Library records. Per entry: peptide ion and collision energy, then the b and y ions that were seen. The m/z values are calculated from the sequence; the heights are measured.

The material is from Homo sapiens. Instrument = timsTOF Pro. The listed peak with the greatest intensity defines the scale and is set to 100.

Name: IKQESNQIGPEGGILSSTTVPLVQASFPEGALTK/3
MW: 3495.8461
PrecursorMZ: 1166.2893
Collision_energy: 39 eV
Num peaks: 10
432.28 42 y4
715.40 40 y7
726.38 52 b14++
729.40 27 y14++
862.47 10 y8
949.50 25 y9
998.53 36 b9
1020.53 100 y10
1318.20 46 b26++
1457.80 34 y14

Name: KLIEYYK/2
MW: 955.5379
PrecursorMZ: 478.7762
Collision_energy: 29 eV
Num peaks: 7
310.18 67 y2
355.27 55 b3
473.24 39 y3
602.28 47 y4
647.38 52 b5
715.37 89 y5
828.45 100 y6

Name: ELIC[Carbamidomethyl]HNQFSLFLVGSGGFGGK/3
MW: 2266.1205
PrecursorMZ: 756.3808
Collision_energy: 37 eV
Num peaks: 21
243.13 46 b2
408.22 47 y4
448.21 41 b7++
465.25 10 y5
522.27 44 y6
565.26 61 b9++
609.30 43 y7
621.80 69 b10++
666.32 51 y8
695.33 32 b11++
751.88 50 b12++
765.39 100 y9
878.47 33 y10
895.41 21 b7
956.46 5 y18++
1025.54 46 y11
1042.48 53 b8
1129.51 33 b9
1138.63 7 y12
1242.59 35 b10
1389.66 12 b11

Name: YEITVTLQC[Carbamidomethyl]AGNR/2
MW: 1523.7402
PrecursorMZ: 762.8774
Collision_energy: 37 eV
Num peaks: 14
289.16 21 y2
293.11 27 b2
406.20 67 b3
417.22 38 y4
507.24 98 b4
577.25 98 y5
606.31 56 b5
705.31 55 y6
707.36 60 b6
818.39 64 y7
919.44 100 y8
1018.51 44 y9
1119.56 67 y10
1232.64 35 y11

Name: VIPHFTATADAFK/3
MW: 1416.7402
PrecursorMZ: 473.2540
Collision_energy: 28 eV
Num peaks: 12
294.18 100 y2
348.20 29 b6++
365.22 22 y3
480.25 34 y4
551.28 37 y5
554.77 42 y10++
603.30 64 y11++
652.33 49 y6
659.84 55 y12++
723.37 40 y7
824.41 50 y8
971.48 29 y9

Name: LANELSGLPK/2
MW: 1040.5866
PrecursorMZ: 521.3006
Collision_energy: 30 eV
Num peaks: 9
244.17 44 y2
357.25 90 y3
414.27 100 y4
501.30 92 y5
614.39 94 y6
685.35 48 b7
743.43 47 y7
857.47 69 y8
928.51 71 y9

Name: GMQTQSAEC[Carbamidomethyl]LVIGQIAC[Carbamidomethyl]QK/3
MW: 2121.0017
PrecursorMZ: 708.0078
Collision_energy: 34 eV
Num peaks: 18
317.13 61 b3
435.20 53 y3
506.24 61 y4
508.78 56 y9++
546.23 100 b5
619.32 15 y5
633.27 21 b6
704.30 79 b7
747.38 13 y6
804.40 51 y7
833.35 55 b8
852.92 53 y15++
903.45 41 y16++
917.49 55 y8
993.38 45 b9
1016.56 68 y9
1106.46 24 b10
1205.53 12 b11